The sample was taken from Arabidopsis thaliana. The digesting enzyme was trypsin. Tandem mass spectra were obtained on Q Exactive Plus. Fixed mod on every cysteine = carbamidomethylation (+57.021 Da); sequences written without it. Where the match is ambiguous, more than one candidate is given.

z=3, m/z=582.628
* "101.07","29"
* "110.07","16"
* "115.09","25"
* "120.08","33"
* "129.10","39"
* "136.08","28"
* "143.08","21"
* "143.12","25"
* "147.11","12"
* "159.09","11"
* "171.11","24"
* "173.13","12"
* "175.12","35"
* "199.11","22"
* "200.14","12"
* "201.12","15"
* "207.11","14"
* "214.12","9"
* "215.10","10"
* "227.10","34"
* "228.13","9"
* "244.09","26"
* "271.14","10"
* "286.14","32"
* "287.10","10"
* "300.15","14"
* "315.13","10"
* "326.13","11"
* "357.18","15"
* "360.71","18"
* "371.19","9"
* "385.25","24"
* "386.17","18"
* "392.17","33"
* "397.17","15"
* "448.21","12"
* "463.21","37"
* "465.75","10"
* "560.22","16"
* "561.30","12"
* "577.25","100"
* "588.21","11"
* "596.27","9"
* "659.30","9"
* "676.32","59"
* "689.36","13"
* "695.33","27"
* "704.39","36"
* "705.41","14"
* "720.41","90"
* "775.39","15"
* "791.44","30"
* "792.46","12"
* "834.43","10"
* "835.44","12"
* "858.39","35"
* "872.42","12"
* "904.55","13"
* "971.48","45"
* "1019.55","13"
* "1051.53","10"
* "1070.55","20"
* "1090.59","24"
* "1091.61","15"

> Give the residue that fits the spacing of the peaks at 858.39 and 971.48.
Difference 113.09, in line with leucine or isoleucine (L/I) (residue mass 113.08).

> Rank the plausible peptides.
VTDEHIYLVVNAGCR, 99%

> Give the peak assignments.
y(1) = 175.12, y(3) = 392.17, y(4) = 463.21, y(5) = 577.25, y(6) = 676.32, y(7) = 775.39, y(9) = 1051.53, b(2) = 201.12, b(6) = 695.33, b(7) = 858.39, b(8) = 971.48, b(9) = 1070.55, y(5)-17 = 560.22, y(6)-17 = 659.30, a(2) = 173.13, immonium H = 110.07, immonium Y = 136.08
Looks chimeric with: AAQDVAVADLAPTHPIR/3 at m/z 582.32, with b(2) = 143.08, b(3) = 271.14, y(3) = 385.25, b(4) = 386.17, y(6) = 720.41, y(7) = 791.44, y(10) = 1090.59